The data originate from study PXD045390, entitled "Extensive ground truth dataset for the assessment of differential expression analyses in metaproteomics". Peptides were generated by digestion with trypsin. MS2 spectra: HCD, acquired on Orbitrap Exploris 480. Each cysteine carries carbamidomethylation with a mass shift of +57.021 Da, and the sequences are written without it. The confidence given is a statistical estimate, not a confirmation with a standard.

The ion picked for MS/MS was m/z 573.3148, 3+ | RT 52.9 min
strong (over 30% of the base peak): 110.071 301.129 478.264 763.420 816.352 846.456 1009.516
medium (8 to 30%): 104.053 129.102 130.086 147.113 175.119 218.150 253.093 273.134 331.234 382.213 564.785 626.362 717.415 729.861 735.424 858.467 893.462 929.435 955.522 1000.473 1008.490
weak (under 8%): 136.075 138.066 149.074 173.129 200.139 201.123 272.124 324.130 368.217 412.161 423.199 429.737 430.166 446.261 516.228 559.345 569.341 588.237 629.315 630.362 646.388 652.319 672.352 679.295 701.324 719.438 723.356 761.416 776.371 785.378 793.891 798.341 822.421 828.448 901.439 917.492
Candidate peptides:
* RLVAEGHPPDSVITAR	highly likely
Monoisotopic mass: 1716.9271 Da | Precursor mass error: -2.6 ppm | Explained intensity: 33% | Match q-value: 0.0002 | Source protein: GDP-L-fucose synthase (fcl, Q1ML33) | Protein positions: 23-38 | Species: Rhizobium johnstonii | Measured neutral mass: 1716.923 Da
Peak assignments: 175.119 y1+, 646.388 y6+, 761.416 y7+, 858.467 y8+, 429.737 y8++, 955.522 y9+, 478.264 y9++, 569.341 b5+, 626.362 b6+, 763.420 b7+, 382.213 b7++, 735.424 a7+, 324.130 internal-EGH, 110.071 imm H
Likely interfering peptide: HYESALDIAK [z=2] - 147.113 y1+, 218.150 y2+, 301.129 b2+, 331.234 y3+, 446.261 y4+, 559.345 y5+, 588.237 b5+, 701.324 b6+, 717.415 y7+, 816.352 b7+, 846.456 y8+, 929.435 b8+, 1000.473 b9+, 1009.516 y9+